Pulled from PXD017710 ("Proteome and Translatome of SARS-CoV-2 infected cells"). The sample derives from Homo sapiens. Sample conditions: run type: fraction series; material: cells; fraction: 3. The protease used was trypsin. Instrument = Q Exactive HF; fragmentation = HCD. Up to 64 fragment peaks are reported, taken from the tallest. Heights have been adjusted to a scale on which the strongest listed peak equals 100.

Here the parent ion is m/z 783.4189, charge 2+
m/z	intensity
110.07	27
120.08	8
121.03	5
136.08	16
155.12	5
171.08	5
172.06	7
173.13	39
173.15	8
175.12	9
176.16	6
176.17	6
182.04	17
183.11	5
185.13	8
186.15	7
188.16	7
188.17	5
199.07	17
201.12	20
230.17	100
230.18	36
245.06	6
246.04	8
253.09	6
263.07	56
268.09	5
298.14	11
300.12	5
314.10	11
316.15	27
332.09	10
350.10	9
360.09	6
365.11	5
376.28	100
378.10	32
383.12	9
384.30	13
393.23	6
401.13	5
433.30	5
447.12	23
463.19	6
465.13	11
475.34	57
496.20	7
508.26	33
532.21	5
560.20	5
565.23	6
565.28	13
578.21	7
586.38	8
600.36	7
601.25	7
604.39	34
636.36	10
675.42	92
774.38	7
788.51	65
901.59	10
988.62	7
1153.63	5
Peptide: SLDM[Oxidation]DSIIAEVK[TMT6plex] (0.99)
PTMs: oxidation on M4 and a TMT 6/10/11-plex tag on K12
Formula: C64[13C]4H117N14[15N]O24S
Theoretical neutral mass: 1564.8221 Da
Share of listed intensity explained: 65%
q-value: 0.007
Source protein: Keratin, type II cytoskeletal 8 (KRT8, P05787)
Protein positions: 253-264
Taxon: Homo sapiens
Ions assigned:
m/z 230.17: whole tag
m/z 376.28: y1
m/z 675.42: y4
m/z 788.51: y5
m/z 475.34: y2
m/z 263.07: internal DM[Oxidation]
m/z 173.13: a2
m/z 604.39: y3
m/z 378.10: internal DM[Oxidation]D
m/z 316.15: b3
m/z 201.12: b2
m/z 298.14: b3-H2O
m/z 465.13: internal DM[Oxidation]DS
m/z 901.59: y6
m/z 332.09: internal M[Oxidation]DS-H2O
m/z 350.10: internal M[Oxidation]DS
m/z 586.38: y3-H2O
m/z 185.13: internal IA
m/z 601.25: b6-CH4SO
m/z 988.62: y7
m/z 578.21: b5
m/z 463.19: b4
m/z 560.20: b5-H2O
m/z 183.11: b2-H2O